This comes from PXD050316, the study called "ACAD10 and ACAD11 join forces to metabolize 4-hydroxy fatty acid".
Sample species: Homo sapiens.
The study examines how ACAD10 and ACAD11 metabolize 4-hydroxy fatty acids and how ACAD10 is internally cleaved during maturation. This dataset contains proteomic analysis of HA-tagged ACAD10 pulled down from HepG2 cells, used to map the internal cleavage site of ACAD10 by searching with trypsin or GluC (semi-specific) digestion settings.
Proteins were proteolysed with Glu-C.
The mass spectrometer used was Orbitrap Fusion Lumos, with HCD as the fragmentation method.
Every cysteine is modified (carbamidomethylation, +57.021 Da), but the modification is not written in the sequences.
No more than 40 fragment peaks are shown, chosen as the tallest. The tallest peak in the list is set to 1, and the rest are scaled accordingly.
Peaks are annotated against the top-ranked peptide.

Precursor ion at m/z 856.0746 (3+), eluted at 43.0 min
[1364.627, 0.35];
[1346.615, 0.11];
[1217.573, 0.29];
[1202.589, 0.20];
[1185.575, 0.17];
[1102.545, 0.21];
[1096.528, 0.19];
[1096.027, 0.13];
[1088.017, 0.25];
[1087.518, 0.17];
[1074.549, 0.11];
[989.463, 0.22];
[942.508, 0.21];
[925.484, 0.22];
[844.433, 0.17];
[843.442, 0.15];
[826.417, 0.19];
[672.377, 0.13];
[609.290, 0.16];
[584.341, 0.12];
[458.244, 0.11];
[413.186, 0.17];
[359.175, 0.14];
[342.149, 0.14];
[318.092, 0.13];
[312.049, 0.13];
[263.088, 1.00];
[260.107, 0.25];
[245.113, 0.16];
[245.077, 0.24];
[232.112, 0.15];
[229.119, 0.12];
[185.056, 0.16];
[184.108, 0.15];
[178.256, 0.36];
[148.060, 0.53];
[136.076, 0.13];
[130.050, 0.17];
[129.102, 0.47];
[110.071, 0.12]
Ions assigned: 148.060 -> y1; 263.088 -> y2; 1364.627 -> y12; 260.107 -> b2; 359.175 -> b3; 843.442 -> b8; 942.508 -> b9; 1202.589 -> b11; 1096.027 -> b20^2; 130.050 -> y1-18; 245.077 -> y2-18; 1346.615 -> y12-18; 342.149 -> b3-17; 413.186 -> b4-17; 826.417 -> b8-17; 925.484 -> b9-17; 1185.575 -> b11-17; 1087.518 -> b20-17^2; 232.112 -> a2; 229.119 -> int(DL); 318.092 -> int(SDD); 458.244 -> int(PTMK); 672.377 -> int(PTMKTL); 1088.017 -> b20-17^2 iso1; 1096.528 -> b20^2 iso1
Peptide call: QMVAAKDVVMEPTMKTLSDDLDE
Reliability: fairly high, 90%
Competing matches: none
Theoretical neutral mass: 2565.2012 Da
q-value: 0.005
From protein: RNA cytidine acetyltransferase (NAT10, Q9H0A0)
Neutral mass: 2565.202 Da